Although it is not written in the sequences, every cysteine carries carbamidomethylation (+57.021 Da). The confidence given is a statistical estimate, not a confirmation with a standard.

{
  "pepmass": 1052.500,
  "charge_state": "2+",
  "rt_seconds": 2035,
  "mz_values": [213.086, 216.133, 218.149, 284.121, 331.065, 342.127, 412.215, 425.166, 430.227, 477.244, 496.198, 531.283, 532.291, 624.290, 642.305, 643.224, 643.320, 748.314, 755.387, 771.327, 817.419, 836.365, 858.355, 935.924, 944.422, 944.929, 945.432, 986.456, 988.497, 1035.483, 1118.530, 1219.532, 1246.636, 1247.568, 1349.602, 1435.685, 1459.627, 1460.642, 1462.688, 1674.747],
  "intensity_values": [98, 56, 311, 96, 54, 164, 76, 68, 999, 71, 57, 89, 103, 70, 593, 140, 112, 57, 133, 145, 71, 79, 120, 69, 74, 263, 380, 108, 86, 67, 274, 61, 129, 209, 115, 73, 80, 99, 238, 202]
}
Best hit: SKPEDWDKPEHIPDPDAK [0.90]
Chemical formula: C93H138N24O32
Calculated monoisotopic mass: 2102.9909 Da
Explained intensity: 74%
Bond coverage: 7 of 17
Species: Homo sapiens
Specificity: one end was not made by the enzyme
Residues whose order the peaks leave open: S1-K2, P3-D7, P9-H11, P13-D14, P15-D16, A17-K18
Marked peaks:
mz,ion
213.086,int. PD
216.133,b2
218.149,y2
284.121,int. PDA
342.127,int. PED
412.215,y4-H2O
425.166,int. PDPD
430.227,y4
477.244,int. PEHI
496.198,int. PDPDA
624.290,y6-H2O
642.305,y6
755.387,y7
771.327,int. PEDWDK
858.355,b7
935.924,y16-H2O++
944.929,y16++
945.432,y16++ 13C
986.456,b8
1118.530,y10
1246.636,y11
1349.602,b11
1462.688,b12

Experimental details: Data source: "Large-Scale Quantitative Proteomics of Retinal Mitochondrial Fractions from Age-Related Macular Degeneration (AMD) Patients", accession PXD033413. The analysed material came from Homo sapiens. Conditions of this sample: material: retinal pigment epithelium, organelle-enriched fraction; clinical group: no AMD (Minnesota Grading System stage 1). The protease here was trypsin. These spectra were measured on Orbitrap Fusion Lumos.